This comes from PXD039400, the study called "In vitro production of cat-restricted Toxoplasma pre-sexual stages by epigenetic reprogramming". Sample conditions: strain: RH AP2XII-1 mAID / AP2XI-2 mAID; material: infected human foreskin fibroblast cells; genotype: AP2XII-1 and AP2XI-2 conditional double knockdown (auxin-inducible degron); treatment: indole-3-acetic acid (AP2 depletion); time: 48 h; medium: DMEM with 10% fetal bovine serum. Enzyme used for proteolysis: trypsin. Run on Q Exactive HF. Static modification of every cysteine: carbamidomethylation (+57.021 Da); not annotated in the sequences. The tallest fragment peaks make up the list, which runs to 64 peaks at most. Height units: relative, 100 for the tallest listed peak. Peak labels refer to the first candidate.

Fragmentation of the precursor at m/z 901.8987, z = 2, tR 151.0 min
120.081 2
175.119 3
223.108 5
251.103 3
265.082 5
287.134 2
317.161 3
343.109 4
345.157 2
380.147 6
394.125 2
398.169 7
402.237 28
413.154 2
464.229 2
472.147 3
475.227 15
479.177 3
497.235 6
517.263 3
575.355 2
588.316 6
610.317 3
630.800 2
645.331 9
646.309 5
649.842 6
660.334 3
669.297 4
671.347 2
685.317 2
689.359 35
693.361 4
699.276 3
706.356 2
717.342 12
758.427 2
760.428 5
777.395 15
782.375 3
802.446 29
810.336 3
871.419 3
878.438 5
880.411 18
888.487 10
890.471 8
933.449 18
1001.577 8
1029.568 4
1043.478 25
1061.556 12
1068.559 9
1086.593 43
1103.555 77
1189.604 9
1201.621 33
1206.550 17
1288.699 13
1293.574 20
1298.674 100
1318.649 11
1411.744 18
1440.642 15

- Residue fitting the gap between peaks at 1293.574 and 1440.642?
  The gap amounts to 147.068; the matching residue is phenylalanine (F) at residue mass 147.068.

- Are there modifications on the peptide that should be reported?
  Negative.

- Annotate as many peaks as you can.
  {"402.24": "y4", "1043.48": "y9", "1293.57": "y11", "880.41": "y8", "1206.55": "y10", "1440.64": "y12", "717.34": "y7", "646.31": "y6", "517.26": "y5", "120.08": "Imm-F", "345.16": "b4-H2O"}

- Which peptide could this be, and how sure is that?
  GGTFFSYYYAEDPASK - secure

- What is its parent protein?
  RecQ-mediated genome instability protein 1 (BN1205_087270, B9QPW3, Toxoplasma gondii), residues 469 to 484.

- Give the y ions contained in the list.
  y4, y5, y6, y7, y8, y9, y10, y11 and y12.

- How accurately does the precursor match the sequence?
  Compared with the calculated m/z (901.8990), the error amounts to -0.4 ppm.